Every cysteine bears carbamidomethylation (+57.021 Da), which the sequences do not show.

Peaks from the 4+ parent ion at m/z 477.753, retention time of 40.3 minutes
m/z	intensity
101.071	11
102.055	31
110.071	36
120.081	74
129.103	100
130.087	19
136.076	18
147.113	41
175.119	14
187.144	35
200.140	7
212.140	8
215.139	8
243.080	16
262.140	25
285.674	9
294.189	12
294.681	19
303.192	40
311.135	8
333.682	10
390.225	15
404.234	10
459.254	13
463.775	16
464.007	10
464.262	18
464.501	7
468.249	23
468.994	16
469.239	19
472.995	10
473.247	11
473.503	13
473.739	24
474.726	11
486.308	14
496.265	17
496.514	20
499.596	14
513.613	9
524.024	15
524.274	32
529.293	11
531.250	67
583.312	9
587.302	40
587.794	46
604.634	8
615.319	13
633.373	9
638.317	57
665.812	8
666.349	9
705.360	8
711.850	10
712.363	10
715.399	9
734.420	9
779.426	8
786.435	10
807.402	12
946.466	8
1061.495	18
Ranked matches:
1. KKGATFTIDCAKPVEDK 0.99
PTMs: only the fixed ones | Elemental formula: C83H138N22O27S | Monoisotopic mass: 1906.9822 Da | Share of listed intensity explained: 55% | Bonds covered: 11 of 16 | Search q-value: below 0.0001 | Measured neutral mass: 1906.983 Da
Peak assignments:
101.071	11	?
102.055	31	Imm-E
110.071	36	?
120.081	74	Imm-F
129.103	100	b2^2
130.087	19	y1-NH3
136.076	18	?
147.113	41	y1
175.119	14	?
187.144	35	int(TI-CO)
200.140	7	int(AK)
212.140	8	?
215.139	8	int(TI)
243.080	16	?
262.140	25	y2
285.674	9	?
294.189	12	?
294.681	19	?
303.192	40	?
311.135	8	?
333.682	10	?
390.225	15	?
404.234	10	?
459.254	13	?
463.775	16	?
464.007	10	?
464.262	18	?
464.501	7	?
468.249	23	?
468.994	16	?
469.239	19	?
472.995	10	?
473.247	11	precursor-H2O^4
473.503	13	precursor-H2O^4 M+1
473.739	24	y8^2
474.726	11	?
486.308	14	b5
496.265	17	?
496.514	20	?
499.596	14	?
513.613	9	?
524.024	15	?
524.274	32	?
529.293	11	?
531.250	67	y9^2
583.312	9	?
587.302	40	y5
587.794	46	y10^2
604.634	8	?
615.319	13	?
633.373	9	b6
638.317	57	y11^2
665.812	8	?
666.349	9	?
705.360	8	?
711.850	10	y12^2
712.363	10	?
715.399	9	y6
734.420	9	b7
779.426	8	?
786.435	10	y7
807.402	12	?
946.466	8	y8
1061.495	18	y9

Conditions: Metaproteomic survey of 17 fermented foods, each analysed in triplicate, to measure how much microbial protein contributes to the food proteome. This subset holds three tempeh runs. Sample conditions: material: tempeh; extract: SDS lysate, S-Trap tryptic peptides. Digested with trypsin. Fragment spectra were generated by HCD and measured on Orbitrap Exploris 480.